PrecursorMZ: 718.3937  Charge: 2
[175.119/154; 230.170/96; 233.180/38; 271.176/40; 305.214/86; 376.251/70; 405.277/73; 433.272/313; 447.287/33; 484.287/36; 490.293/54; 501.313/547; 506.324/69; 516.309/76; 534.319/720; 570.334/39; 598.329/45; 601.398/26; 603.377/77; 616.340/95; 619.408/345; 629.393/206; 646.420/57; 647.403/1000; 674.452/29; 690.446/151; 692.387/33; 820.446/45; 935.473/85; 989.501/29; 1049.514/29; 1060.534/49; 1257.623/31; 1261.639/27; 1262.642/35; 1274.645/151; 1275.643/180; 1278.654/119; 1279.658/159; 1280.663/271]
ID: (tmtpro)-AASGTQN(deam)NVLR (99%)
Mods: a TMTpro tag on the N-terminus and deamidation on N7; Calculated mass: 1434.7751 Da; Bonds covered: 8 of 10; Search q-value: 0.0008; Taxon: Homo sapiens; Neutral mass: 1434.773 Da; Stretches of unproven order: G4-T5, V9-L10
Peak assignments:
175.119 → y1
271.176 → y2-NH3
305.214 → tag ion
376.251 → b1
447.287 → b2
484.287 → y4-NH3
501.313 → y4
506.324 → a3
516.309 → b3-H2O
534.319 → b3
616.340 → y5
692.387 → b5
820.446 → b6
935.473 → b7
989.501 → y9
1049.514 → b8
1060.534 → y10

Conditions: Organism of origin: Homo sapiens. enzyme=trypsin. MS instrument: Orbitrap Exploris 480 | fragmentation: HCD.